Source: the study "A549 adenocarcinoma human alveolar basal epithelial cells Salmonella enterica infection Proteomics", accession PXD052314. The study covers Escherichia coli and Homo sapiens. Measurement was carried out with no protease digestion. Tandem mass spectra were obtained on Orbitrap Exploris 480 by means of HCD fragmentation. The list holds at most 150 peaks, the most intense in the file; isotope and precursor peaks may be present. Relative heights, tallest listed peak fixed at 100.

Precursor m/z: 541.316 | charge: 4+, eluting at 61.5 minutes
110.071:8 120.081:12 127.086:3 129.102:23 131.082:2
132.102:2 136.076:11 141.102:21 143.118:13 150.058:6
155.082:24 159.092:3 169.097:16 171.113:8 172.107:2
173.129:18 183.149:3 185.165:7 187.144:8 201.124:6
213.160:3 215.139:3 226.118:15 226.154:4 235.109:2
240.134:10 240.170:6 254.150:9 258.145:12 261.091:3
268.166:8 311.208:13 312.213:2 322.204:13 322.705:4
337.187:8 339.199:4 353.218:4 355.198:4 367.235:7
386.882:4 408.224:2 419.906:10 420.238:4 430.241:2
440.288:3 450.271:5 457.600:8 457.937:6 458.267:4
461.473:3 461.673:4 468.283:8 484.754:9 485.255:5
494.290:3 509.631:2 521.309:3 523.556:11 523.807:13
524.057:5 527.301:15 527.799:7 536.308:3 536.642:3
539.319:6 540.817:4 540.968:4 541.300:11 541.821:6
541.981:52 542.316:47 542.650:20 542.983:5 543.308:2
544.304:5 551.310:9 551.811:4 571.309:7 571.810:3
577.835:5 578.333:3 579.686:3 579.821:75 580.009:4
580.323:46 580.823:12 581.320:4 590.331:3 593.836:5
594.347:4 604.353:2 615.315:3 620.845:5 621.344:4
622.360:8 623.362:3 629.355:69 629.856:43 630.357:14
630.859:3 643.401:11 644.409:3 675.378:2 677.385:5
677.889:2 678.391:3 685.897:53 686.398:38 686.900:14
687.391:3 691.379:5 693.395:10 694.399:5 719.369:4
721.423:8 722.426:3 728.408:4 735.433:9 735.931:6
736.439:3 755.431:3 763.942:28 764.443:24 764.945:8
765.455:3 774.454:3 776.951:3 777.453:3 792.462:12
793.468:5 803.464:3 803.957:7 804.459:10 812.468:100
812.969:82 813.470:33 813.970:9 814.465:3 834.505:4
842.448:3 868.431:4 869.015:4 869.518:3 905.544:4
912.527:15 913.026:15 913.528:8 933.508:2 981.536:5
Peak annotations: 127.086 [int(PG-CO)]; 141.102 [a2]; 143.118 [int(GI-CO)]; 155.082 [int(PG)]; 169.097 [b2]; 171.113 [int(GI)]; 173.129 [int(IS-CO)]; 185.165 [int(VL-CO)]; 201.124 [int(IS)]; 213.160 [int(VL)]; 215.139 [y6(3+)]; 226.118 [b3]; 240.134 [int(GIS-H2O)]; 254.150 [int(PGV)]; 258.145 [int(GIS)]; 268.166 [int(PGI)]; 311.208 [a4]; 312.213 [a4+i]; 322.204 [y6(2+)]; 322.705 [y6(2+)+i]; 339.199 [b4]; 355.198 [int(PGIS)]; 367.235 [int(LPGV)]; 386.882 [y11(3+)]; 408.224 [b5-H2O]; 419.906 [y12(3+)]; 420.238 [y12(3+)+i]; 430.241 [y8(2+)]; 457.600 [y13(3+)]; 457.937 [y13(3+)+i]; 458.267 [y13(3+)+2i]; 468.283 [int(PGISL)]; 494.290 [y9(2+)]; 509.631 [y15(3+)]; 521.309 [b6-H2O]; 523.556 [y21(4+)]; 523.807 [y21(4+)+i]; 524.057 [y21(4+)+2i]; 539.319 [b6]; 551.310 [y10(2+)]; 551.811 [y10(2+)+i]; 571.309 [y11-NH3(2+)]; 571.810 [y11-NH3(2+)+i]; 579.821 [y11(2+)]; 580.323 [y11(2+)+i]; 580.823 [y11(2+)+2i]; 581.320 [y11(2+)+3i]; 620.845 [y12-NH3(2+)]; 621.344 [y12-NH3(2+)+i]; 629.355 [y12(2+)]; 629.856 [y12(2+)+i]; 630.357 [y12(2+)+2i]; 630.859 [y12(2+)+3i]; 643.401 [y6]; 644.409 [y6+i]; 675.378 [b8-H2O]; 677.385 [y13-NH3(2+)]; 677.889 [y13-NH3(2+)+i]; 678.391 [y13-NH3(2+)+2i]; 685.897 [y13(2+)]; 686.398 [y13(2+)+i]; 686.900 [y13(2+)+2i]; 693.395 [b8]; 694.399 [b8+i]; 721.423 [precursor(3+)]; 735.433 [y14(2+)]; 735.931 [y14(2+)+i]; 736.439 [y14(2+)+2i]; 755.431 [y15-NH3(2+)]; 763.942 [y15(2+)]; 764.443 [y15(2+)+i]; 764.945 [y15(2+)+2i]; 774.454 [b9-H2O]; 792.462 [b9]; 793.468 [b9+i]; 803.464 [y16-H2O(2+)]; 803.957 [y16-NH3(2+)]; 804.459 [y16-NH3(2+)+i]; 812.468 [y16(2+)]; 812.969 [y16(2+)+i]; 813.470 [y16(2+)+2i]; 813.970 [y16(2+)+3i]; 842.448 [y8-NH3]; 869.015 [y17(2+)]; 869.518 [y17(2+)+i]; 905.544 [b10]; 912.527 [y18(2+)]; 913.026 [y18(2+)+i]; 913.528 [y18(2+)+2i]
Putative peptide: APGISLPGVLVGNKTDLAGRRA
Chance of being right: 0.99
PTMs: none | Elemental formula: C94H164N30O28 | Bond coverage: 15 of 21 | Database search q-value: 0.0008 | Precursor neutral mass: 2161.235 Da | Order not shown by the fragments: T15-D16, L17-A22